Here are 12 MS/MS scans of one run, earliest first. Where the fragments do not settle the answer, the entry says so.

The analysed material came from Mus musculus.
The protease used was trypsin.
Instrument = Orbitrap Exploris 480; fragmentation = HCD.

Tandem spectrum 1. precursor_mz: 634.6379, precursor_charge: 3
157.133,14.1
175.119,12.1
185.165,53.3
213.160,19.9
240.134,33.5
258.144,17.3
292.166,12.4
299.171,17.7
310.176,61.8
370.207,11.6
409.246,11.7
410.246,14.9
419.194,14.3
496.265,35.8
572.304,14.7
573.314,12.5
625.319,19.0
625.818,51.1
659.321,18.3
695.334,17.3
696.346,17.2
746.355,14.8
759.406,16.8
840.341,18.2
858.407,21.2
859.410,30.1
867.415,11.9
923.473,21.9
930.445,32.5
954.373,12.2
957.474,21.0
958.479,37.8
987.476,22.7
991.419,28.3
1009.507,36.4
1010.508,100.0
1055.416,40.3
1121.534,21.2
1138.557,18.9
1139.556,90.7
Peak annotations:
157.13  a2
175.12  y1
299.17  b3
370.21  b4
496.27  y4
659.32  y5
746.36  y6
930.45  y8
987.48  y9
1138.56  b12-H2O
Top candidate: LANALSEDTGPSSYPSHR
Confidence in the match: fairly confident

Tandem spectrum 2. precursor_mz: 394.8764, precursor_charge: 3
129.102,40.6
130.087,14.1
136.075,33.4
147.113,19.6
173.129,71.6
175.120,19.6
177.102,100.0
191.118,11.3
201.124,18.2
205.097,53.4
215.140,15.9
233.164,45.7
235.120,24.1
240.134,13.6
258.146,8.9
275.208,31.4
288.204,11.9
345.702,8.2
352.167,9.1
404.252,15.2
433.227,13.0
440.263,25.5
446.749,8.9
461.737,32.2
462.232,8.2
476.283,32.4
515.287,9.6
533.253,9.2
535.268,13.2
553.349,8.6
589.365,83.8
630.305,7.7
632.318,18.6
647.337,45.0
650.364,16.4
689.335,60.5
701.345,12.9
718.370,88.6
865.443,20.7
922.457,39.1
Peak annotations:
129.10  y1-H2O
130.09  y1-NH3
147.11  y1
233.16  a2
258.15  y4-H2O^2+
275.21  y2
352.17  int. FGF
404.25  y3
433.23  y7^2+
461.74  y8^2+
515.29  y4-H2O
535.27  y9^2+
630.31  y5-NH3
632.32  b6-H2O
647.34  y5
701.35  y6-NH3
718.37  y6
865.44  y7
922.46  y8
Top candidate: IFGFANEEKK
Confidence in the match: confident

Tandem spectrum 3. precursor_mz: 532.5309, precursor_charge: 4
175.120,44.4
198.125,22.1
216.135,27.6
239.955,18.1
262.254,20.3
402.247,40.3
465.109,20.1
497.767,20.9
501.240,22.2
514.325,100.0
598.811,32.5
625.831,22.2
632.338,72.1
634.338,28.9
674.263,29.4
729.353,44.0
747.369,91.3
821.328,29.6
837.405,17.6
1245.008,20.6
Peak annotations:
175.12  y1
198.13  b2-H2O
216.14  b2
402.25  y3
497.77  b8^2+
598.81  b10^2+
625.83  b11-NH3^2+
632.34  y5
634.34  b11^2+
729.35  y6-H2O
747.37  y6
Top candidate: SKPLFHHFTTAIDTENIR
Confidence in the match: fairly confident

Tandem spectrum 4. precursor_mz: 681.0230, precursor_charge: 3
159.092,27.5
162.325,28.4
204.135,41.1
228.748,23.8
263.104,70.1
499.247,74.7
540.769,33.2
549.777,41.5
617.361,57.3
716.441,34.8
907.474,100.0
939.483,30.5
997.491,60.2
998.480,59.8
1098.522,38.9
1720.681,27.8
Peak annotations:
617.36  y5
716.44  y6
907.47  y16^2+
939.48  b8
Top candidate: VQELRPESGEEAVTLVER
Confidence in the match: tentative

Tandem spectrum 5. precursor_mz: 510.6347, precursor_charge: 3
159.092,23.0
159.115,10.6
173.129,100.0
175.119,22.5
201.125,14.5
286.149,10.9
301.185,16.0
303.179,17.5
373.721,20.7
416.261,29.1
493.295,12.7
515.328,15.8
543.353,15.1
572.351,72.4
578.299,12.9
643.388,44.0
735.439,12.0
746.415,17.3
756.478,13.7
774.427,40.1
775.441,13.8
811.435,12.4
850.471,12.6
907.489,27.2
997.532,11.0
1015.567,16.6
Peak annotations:
175.12  y1
286.15  y3-NH3
303.18  y3
416.26  y4
515.33  y5
572.35  y6
578.30  b6
643.39  y7
756.48  y8
774.43  b8
1015.57  b11
Top candidate: VGINHGPVIAGVIGAR
Confidence in the match: confident

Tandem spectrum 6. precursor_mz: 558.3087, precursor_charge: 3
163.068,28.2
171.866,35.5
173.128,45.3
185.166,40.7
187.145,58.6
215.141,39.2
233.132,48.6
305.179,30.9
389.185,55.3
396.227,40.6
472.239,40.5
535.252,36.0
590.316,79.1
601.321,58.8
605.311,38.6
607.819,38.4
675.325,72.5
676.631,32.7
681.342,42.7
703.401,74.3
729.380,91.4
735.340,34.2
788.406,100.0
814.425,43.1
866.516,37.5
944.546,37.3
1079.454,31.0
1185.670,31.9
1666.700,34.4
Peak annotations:
472.24  y4-NH3
590.32  y5
601.32  b5
703.40  y6
729.38  b6
814.43  y7-NH3
944.55  y8
Top candidate: KETELQLQLTDNLK
Confidence in the match: fairly confident

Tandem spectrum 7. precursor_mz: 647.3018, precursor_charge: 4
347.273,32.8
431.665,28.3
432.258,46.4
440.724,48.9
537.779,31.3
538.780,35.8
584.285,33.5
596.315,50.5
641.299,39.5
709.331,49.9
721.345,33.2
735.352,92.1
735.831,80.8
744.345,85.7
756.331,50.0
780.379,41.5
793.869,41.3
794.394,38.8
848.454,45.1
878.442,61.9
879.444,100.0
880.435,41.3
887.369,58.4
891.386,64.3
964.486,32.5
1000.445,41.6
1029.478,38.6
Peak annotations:
641.30  y5
735.83  b13-NH3^2+
744.35  b13^2+
756.33  y6
793.87  b14^2+
887.37  y7
1000.45  y8
1029.48  b9
Top candidate: ESLREADLDHYSAVIMDEAHER
Confidence in the match: fairly confident

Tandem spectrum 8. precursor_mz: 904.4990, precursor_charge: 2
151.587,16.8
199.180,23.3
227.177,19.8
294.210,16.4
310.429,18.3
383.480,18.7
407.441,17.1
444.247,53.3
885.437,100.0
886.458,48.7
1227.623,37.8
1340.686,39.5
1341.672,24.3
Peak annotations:
199.18  a2
227.18  b2
885.44  y7
1340.69  y11
Top candidate: LLLQIENVPENQLER
Confidence in the match: tentative

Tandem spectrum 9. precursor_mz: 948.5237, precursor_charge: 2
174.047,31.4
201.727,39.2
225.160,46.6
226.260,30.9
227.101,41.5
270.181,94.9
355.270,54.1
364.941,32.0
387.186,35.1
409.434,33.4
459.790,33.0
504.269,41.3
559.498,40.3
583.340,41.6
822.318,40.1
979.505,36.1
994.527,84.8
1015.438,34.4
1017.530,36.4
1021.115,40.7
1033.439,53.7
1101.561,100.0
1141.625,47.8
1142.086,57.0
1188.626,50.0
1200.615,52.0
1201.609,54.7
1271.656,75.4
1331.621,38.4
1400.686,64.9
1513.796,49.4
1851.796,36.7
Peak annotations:
270.18  b3
387.19  y3-H2O
504.27  y4
1101.56  y9
1200.62  y10
1201.61  y10 iso1
1271.66  y11
1400.69  y12
1513.80  y13
Top candidate: LGVILEAVNQNLQVEEK
Confidence in the match: fairly confident

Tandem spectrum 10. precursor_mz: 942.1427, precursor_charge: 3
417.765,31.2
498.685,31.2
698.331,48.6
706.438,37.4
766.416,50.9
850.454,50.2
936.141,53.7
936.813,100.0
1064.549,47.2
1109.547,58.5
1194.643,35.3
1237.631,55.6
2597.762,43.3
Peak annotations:
698.33  b7
766.42  y7
936.14  parent-H2O^3+
1109.55  y10
1237.63  y11
Top candidate: EFGGGHIKDELFGTVKDDLSLAGYQK
Confidence in the match: tentative

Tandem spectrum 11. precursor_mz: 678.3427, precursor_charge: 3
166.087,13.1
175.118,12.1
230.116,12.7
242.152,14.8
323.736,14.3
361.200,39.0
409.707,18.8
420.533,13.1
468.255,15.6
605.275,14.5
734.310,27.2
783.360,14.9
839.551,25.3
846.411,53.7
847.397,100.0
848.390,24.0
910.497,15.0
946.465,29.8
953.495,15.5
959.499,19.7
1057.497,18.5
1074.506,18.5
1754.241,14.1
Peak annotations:
175.12  y1
242.15  int. IQ
361.20  y2
605.28  y4
734.31  y5
846.41  b7
847.40  y6
946.47  y7
959.50  b8
1057.50  y8-NH3
Top candidate: LDRNSPYIQVLEEDWR
Confidence in the match: confident

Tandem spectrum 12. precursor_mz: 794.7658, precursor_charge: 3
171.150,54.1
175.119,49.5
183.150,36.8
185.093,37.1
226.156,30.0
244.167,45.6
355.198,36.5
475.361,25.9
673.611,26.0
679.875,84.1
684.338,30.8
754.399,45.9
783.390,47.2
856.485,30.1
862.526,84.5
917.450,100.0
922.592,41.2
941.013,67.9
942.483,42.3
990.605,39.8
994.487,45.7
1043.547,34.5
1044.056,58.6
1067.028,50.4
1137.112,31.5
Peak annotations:
175.12  y1
185.09  b2
355.20  b4
862.53  y7
941.01  y16^2+
990.61  y8
Top candidate: SPIGFPDTTDFLTKPNIILHR
Confidence in the match: fairly confident